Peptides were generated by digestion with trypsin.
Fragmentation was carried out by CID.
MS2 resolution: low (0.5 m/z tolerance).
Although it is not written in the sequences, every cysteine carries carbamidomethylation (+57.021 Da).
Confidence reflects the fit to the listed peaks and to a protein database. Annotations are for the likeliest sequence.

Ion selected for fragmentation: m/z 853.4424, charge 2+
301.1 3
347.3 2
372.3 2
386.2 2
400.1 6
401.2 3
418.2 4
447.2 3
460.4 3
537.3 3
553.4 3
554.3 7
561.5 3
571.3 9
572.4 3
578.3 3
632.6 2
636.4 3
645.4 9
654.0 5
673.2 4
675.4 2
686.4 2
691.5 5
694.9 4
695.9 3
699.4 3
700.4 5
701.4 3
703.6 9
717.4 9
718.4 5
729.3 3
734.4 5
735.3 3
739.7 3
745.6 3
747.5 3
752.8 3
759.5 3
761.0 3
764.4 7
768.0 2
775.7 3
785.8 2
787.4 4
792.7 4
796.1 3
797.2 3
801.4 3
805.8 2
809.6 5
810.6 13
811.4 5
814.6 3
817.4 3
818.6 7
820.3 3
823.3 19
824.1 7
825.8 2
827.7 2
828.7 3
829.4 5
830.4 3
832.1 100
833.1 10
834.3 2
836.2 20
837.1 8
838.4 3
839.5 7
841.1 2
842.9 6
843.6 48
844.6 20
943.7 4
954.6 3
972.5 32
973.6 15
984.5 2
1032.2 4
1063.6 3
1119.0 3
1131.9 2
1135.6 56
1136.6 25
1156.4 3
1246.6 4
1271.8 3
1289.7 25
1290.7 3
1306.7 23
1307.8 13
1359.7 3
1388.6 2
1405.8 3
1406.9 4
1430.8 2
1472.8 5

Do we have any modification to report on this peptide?
The answer is yes: carbamylation on K5.

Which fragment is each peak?
* 347.3 = y3+
* 460.4 = y4+
* 561.5 = y5+
* 675.4 = y6+
* 843.6 = y8+
* 972.5 = y9+
* 1135.6 = y10+
* 1306.7 = y11+
* 1405.8 = y12+
* 703.6 = y12++
* 301.1 = b3+
* 400.1 = b4+
* 571.3 = b5+
* 734.4 = b6+
* 1246.6 = b11+
* 1359.7 = b12+
* 1472.8 = b13+
* 954.6 = y9-H2O+
* 1289.7 = y11-NH3+
* 553.4 = b5-H2O+
* 554.3 = b5-NH3+
* 717.4 = b6-NH3+
* 572.4 = b5+ isotope
* 718.4 = b6-NH3+ isotope
* 735.3 = b6+ isotope
* 973.6 = y9+ isotope
* 1136.6 = y10+ isotope
* 1290.7 = y11-NH3+ isotope
* 1307.8 = y11+ isotope

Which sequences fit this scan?
NADVK(carb)YEPANTLLSK, 90%

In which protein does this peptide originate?
Cell wall-associated protease (wprA, P54423), residues 436 to 450.

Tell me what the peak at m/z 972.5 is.
Ion: y9+. m/z: 972.5. Corresponds to the last 9 residues (EPANTLLSK), charge 1+.